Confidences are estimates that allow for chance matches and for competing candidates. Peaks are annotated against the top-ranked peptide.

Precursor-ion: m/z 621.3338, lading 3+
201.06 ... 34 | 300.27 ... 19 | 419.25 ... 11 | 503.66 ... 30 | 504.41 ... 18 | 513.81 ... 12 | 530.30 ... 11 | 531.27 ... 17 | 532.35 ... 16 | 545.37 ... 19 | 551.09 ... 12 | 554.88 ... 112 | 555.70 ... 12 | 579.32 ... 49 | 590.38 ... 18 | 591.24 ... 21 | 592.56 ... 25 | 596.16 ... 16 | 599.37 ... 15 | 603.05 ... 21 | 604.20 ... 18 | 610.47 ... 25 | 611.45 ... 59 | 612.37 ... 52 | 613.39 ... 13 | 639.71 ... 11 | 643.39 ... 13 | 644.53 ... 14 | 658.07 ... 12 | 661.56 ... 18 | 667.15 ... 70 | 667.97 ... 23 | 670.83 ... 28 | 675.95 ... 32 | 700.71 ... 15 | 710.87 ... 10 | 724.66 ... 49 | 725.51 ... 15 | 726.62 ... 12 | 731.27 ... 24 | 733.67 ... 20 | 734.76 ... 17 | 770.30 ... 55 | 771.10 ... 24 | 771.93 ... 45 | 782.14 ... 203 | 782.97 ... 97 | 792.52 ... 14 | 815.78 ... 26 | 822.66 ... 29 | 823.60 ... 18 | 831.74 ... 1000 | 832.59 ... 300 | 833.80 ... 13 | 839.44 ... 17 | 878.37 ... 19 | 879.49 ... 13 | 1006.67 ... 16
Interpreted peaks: b2 at 201.06 | y14^3 at 554.88 | y15^3 at 592.56 | y10^2 at 610.47 | y11^2 at 667.15 | y12^2 at 724.66 | y13^2 at 782.14 | y14^2 at 831.74
Candidates:
#1 SIVDDLRPEFNITSKK, 99%
Theoretical neutral mass: 1860.9945 Da; Mass error: -8.0 ppm; Intensity explained: 52%; Bond coverage: 6 of 15; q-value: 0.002; Protein's organism: Chlamydomonas reinhardtii; Neutral mass: 1860.980 Da

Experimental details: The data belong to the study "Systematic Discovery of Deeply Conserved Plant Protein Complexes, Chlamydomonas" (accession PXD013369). The biological source of the sample is Chlamydomonas reinhardtii. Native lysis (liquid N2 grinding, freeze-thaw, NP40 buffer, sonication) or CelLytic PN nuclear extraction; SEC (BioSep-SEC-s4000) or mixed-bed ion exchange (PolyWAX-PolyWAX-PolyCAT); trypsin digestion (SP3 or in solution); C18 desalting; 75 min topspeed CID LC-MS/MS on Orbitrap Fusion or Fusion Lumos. Sample conditions: run type: fraction series; strain: UTEX 2337 (cell wall-less); material: whole cells; extract: nuclear extract (CelLytic PN kit); method: size exclusion fractionation (BioSep-SEC-s4000), Orbitrap Fusion; fraction: 34. Proteolytic enzyme: trypsin. Fragment masses are of low resolution, good to about 0.5 m/z.